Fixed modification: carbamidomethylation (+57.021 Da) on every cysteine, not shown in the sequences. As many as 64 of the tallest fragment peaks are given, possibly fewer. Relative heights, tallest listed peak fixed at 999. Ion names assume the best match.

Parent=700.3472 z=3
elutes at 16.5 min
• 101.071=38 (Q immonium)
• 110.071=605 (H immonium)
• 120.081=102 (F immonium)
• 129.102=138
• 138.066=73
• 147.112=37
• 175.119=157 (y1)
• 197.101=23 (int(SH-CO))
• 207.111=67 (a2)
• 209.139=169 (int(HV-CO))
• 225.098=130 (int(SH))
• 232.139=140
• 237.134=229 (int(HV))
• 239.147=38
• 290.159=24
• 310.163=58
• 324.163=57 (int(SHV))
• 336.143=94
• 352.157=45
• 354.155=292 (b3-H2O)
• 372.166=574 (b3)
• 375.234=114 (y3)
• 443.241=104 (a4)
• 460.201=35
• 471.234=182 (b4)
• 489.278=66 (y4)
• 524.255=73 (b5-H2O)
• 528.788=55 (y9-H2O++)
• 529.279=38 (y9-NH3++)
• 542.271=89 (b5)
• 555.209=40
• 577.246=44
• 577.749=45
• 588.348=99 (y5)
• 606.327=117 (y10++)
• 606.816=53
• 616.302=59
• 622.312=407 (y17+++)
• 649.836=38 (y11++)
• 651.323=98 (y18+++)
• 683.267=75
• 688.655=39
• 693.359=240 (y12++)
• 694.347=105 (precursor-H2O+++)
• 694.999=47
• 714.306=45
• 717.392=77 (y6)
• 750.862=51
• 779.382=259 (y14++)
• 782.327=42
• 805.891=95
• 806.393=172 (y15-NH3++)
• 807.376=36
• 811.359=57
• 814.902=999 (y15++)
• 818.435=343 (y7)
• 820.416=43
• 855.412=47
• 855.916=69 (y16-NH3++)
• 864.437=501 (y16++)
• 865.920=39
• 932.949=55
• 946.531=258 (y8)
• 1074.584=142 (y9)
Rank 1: FSHVAGDSSHQKTEVNSLR [99%]
Modifications: none | Theoretical neutral mass: 2098.0192 Da | Precursor mass error: +0.3 ppm | Share of listed intensity explained: 82% | Cleavages seen: 16 of 18 | Species: Homo sapiens | Order taken from the database: G6-D7, S17-L18

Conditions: The sample comes from Homo sapiens. Proteins were cut into peptides with trypsin. The spectra were recorded with HCD fragmentation.